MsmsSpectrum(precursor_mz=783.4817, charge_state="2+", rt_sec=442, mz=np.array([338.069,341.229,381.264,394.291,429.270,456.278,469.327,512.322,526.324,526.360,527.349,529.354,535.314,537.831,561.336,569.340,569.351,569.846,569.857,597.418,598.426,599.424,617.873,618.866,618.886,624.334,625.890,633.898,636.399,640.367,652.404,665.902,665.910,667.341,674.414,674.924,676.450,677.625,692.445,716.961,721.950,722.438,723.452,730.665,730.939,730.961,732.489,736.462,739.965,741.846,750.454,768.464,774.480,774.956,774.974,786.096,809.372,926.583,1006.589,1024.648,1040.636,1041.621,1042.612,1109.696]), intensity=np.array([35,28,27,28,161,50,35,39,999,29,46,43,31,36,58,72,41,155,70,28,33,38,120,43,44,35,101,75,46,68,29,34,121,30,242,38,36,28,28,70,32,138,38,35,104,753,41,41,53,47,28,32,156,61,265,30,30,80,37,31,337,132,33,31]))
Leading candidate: AIRKKSNKNPPLLS
P(correct): 0.99
Could also be: none in contention
Mods: none
Precursor mass error: +4.8 ppm
Bonds covered: 10 of 13
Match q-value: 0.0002
Protein's organism: Mus musculus
Measured neutral mass: 1564.949 Da
Residues the ladder does not order: A1-R3, S6-N7
Peaks accounted for: 429.270 -> y4; 526.324 -> y5; 640.367 -> y6; 768.464 -> y7; 341.229 -> b3; 469.327 -> b4; 597.418 -> b5; 926.583 -> b8; 1040.636 -> b9; 569.351 -> b10 2+; 617.873 -> b11 2+; 674.414 -> b12 2+; 730.961 -> b13 2+; 750.454 -> y7-H2O; 665.902 -> b12-NH3 2+; 721.950 -> b13-H2O 2+; 722.438 -> b13-NH3 2+; 774.480 -> precursor-H2O 2+; 774.956 -> precursor-NH3 2+

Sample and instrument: The sample was prepared from Mus musculus. Undigested sample; no protease applied. The mass spectrometer used for acquisition was timsTOF HT.